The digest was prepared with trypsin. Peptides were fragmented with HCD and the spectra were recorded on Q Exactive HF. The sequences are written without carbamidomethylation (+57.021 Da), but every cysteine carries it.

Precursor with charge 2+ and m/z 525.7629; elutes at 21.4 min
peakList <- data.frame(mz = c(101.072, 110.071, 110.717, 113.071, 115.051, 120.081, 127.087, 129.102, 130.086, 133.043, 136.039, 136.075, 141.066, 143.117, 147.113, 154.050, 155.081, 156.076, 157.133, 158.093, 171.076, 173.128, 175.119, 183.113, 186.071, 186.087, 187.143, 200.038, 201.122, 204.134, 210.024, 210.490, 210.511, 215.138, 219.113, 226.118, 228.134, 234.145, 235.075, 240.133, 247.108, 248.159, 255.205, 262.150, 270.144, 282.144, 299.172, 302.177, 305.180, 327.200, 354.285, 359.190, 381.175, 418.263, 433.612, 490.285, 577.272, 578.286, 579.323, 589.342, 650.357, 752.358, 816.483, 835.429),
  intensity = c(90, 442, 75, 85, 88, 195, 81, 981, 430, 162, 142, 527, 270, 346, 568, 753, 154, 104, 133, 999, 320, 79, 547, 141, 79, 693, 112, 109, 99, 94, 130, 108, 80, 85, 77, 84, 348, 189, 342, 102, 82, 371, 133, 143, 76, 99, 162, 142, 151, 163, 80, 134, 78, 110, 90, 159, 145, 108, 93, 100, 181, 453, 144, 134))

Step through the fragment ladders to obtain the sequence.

Precursor at m/z 525.7629 and 2+, hence neutral mass 1049.511 Da.

From a start of water plus a proton (19.018), the y ions read from the C-terminal end:
y1 147.113: +128.095 = K
y2 234.145: +87.032 = S
y3 305.180: +71.035 = A
y4 418.263: +113.083 = L/I
y5 578.286: +160.023 = C(+57.02)
y7 752.358: +174.072 = maybe S + S
MH+ exceeds the last y ion by 298.16, corresponding to a gap of unknown composition

The b-ion series, read from the N-terminus, with a start of 1.007 (one proton):
b2 186.087: +185.080 = a gap that could be A + N, or G + Q
b3 299.172: +113.085 = L/I

That gives {185.080}L{174.072}CLASK; these steps do not settle the rest. Each L may be isoleucine.

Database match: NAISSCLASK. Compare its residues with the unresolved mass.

185.080: NA, 185.080 by calculation
174.072: SS, 174.064 by calculation
The peptide's calculated mass is 1049.518 Da.

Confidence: very likely
Assigned peaks: y1-H2O+ at 129.102, y1-NH3+ at 130.086, imm(C(cam)) at 133.043, y1+ at 147.113, a2+ at 158.093, b2+ at 186.087, y2+ at 234.145, b3-NH3+ at 282.144, b3+ at 299.172, y3+ at 305.180, int(AISS) at 359.190, y4+ at 418.263, y5+ at 578.286, y7+ at 752.358